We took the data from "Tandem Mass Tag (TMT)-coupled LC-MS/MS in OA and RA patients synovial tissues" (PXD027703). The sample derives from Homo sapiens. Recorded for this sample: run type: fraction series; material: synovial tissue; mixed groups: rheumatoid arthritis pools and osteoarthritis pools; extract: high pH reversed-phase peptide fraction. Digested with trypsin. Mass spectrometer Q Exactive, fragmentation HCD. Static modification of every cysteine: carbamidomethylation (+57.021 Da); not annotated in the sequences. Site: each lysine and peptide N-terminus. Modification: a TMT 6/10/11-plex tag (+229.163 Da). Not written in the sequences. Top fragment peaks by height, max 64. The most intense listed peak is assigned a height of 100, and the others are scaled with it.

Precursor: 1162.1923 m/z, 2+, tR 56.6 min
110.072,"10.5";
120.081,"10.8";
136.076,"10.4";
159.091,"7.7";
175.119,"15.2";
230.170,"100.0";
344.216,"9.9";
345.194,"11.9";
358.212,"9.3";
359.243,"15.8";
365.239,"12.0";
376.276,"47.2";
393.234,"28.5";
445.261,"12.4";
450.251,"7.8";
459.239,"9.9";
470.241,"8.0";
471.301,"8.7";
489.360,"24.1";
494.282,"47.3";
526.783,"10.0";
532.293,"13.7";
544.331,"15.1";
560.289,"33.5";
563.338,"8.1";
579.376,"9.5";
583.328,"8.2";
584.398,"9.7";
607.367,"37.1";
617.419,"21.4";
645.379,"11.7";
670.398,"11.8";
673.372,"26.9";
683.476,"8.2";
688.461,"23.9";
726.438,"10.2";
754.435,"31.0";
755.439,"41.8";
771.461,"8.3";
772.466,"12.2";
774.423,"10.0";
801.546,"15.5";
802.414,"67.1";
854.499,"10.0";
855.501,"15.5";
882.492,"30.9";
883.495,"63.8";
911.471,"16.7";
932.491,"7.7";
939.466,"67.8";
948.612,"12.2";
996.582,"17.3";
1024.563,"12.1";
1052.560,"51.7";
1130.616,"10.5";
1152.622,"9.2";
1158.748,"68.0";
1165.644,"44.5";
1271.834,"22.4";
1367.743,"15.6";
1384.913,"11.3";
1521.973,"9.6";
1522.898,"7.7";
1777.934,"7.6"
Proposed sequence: DNTIEHLLPLFLAQLK (99%)
PTMs: only the fixed ones
Explained intensity: 55%
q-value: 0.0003
From protein: Serine/threonine-protein phosphatase 2A 65 kDa regulatory subunit A alpha isoform (PPP2R1A, P30153)
Location: 359-374
Explained peaks: imm H = 110.072; imm F = 120.081; cleaved tag = 230.170; b1 = 345.194; internal PLF = 358.212; y1 = 376.276; b2 = 459.239; y2 = 489.360; a3 = 532.293; b3 = 560.289; b8^2 = 583.328; y3 = 617.419; a4 = 645.379; b4 = 673.372; y4 = 688.461; a5 = 774.423; y5 = 801.546; b5 = 802.414; b6 = 939.466; y6 = 948.612; a7 = 1024.563; b7 = 1052.560; y8 = 1158.748; b8 = 1165.644; y9 = 1271.834; y10 = 1384.913; y11 = 1521.973